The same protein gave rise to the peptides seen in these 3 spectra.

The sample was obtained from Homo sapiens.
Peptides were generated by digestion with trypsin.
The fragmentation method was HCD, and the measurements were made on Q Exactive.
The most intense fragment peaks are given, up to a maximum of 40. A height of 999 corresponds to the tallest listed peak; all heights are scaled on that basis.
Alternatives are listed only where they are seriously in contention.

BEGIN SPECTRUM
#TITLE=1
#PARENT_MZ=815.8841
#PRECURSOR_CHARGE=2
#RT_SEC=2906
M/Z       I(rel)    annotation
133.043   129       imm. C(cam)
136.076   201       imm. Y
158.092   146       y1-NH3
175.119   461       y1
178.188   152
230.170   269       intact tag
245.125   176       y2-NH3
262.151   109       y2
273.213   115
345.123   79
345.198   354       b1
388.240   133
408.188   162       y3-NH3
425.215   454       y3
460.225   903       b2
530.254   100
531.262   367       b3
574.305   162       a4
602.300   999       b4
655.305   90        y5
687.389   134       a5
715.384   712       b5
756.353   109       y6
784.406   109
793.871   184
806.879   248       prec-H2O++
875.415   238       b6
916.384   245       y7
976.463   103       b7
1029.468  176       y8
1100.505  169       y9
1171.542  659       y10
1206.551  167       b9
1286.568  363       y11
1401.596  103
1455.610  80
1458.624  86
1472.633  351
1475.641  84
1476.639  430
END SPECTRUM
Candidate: (tmt)-DDAAIC(cam)TTEYSR - 0.99

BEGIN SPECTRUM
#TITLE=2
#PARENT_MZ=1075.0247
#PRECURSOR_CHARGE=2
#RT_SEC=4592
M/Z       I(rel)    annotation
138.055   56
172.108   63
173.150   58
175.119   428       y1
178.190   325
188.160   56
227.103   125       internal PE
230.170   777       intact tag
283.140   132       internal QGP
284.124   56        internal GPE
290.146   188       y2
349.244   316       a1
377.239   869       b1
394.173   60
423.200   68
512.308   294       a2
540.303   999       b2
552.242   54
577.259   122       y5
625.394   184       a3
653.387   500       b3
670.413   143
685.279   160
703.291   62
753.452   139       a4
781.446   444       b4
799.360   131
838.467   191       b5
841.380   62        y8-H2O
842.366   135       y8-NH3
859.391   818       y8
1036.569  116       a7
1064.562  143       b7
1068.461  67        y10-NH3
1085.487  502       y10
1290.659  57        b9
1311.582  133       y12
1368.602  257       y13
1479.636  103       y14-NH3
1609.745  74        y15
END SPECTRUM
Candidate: (tmt)-FYLQGPEPEPGQGTEDR - 0.99

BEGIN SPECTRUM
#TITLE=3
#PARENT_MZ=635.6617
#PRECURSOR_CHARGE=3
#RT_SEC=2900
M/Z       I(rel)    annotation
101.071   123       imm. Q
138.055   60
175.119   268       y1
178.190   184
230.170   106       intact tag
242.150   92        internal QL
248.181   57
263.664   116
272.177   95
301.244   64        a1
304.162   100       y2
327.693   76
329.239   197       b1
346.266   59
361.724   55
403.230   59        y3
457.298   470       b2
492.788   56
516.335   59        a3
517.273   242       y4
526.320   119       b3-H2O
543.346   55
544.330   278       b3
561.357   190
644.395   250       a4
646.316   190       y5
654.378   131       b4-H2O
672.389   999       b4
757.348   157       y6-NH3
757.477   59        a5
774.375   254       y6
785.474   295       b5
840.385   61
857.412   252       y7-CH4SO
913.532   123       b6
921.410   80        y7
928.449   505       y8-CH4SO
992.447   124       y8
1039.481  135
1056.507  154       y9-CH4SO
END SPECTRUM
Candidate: (tmt)-VQSQLQAM(ox)QENVER - 0.99

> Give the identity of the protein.
Laminin subunit alpha-5 (LAMA5, O15230).